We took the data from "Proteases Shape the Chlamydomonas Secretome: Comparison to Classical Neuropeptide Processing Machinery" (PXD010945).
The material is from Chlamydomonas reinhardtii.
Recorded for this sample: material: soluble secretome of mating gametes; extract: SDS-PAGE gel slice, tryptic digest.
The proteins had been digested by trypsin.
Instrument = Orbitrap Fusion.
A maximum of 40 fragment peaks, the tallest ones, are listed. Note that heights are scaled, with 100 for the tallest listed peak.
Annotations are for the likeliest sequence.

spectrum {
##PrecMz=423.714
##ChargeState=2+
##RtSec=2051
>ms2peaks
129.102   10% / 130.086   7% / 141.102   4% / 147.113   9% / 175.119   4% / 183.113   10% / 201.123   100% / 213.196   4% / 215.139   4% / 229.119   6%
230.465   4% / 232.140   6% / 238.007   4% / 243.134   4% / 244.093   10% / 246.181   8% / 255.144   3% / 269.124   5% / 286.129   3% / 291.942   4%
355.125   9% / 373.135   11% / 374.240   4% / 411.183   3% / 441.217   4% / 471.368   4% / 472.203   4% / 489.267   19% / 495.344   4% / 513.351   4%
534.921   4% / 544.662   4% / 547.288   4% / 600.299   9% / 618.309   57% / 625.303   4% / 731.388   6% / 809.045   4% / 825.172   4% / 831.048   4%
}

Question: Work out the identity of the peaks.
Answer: a2 201.123, y5 618.309, y4 489.267, int(EDQ) 373.135, y1-H2O 129.102, int(DQ) 244.093, int(EDQ-H2O) 355.125, y5-H2O 600.299, y1 147.113, y2 246.181, y1-NH3 130.086, y6 731.388, b2 229.119, y3 374.240, int(EDQV) 472.203, int(LE) 243.134, int(LE-CO) 215.139

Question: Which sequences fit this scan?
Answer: DLEDQVK
Conf.: very high, 99%

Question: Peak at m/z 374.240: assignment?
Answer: The ion y3 gives the peak at m/z 374.240; it corresponds to the last 3 residues (QVK), charge 1+.

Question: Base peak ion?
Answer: The signal at m/z 201.123 is annotated a2: the first 2 residues (DL), charge 1+, minus CO.

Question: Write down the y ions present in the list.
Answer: y1, y2, y3, y4, y5 and y6.